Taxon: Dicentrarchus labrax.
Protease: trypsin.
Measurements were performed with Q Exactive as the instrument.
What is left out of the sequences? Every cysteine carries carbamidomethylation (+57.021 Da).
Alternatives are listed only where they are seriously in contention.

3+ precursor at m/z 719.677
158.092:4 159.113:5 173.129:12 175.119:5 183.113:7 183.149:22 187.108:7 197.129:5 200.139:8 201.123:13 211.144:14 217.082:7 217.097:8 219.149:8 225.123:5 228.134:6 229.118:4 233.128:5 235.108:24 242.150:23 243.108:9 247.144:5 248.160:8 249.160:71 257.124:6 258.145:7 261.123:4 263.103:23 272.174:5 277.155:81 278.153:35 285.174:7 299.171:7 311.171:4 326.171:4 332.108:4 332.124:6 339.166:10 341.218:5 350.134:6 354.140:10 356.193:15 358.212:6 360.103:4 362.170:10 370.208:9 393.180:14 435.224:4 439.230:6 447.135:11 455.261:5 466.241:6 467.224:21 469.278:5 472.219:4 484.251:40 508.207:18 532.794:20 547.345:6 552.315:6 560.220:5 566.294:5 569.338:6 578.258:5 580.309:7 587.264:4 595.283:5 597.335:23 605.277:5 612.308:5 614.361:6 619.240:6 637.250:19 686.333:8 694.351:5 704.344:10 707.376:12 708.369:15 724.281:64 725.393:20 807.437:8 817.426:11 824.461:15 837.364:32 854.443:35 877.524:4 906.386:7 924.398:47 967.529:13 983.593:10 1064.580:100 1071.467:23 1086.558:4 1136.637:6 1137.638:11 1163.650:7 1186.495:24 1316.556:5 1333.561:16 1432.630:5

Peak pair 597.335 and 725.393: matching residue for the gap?
Observed 128.058, residue mass 128.059, matched to glutamine (Q).

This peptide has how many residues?
18 residues in total.

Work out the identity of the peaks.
{"b2-NH3": 225.12, "b2": 242.15, "y2-NH3": 261.12, "y2": 278.15, "int. SED": 332.11, "int. DFS-H2O": 332.12, "int. LQV": 341.22, "int. DFS": 350.13, "int. QNL": 356.19, "int. EDD": 360.10, "int. VFD": 362.17, "b3": 370.21, "y3": 393.18, "int. FSLS": 435.22, "int. SEDD": 447.14, "int. NLQV": 455.26, "b4-H2O": 466.24, "b4-NH3": 467.22, "b4": 484.25, "y4": 508.21, "a5": 569.34, "b5-NH3": 580.31, "b5": 597.34, "y5-H2O": 619.24, "y5": 637.25, "b6-NH3": 708.37, "y6": 724.28, "b6": 725.39, "b7-NH3": 807.44, "b7": 824.46, "y7": 837.36, "y8-H2O": 906.39, "y8": 924.40, "y9": 1071.47, "b9": 1086.56, "y10": 1186.50, "y11": 1333.56, "y12": 1432.63}

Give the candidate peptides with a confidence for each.
IQQNLQVFDFSLSEDDMK
Estimated probability: 0.99
Next best: none close

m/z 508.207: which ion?
m/z 508.207 is labelled y4, which refers to the last 4 residues (DDMK), charge 1+.

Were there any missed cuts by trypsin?
Count: 0.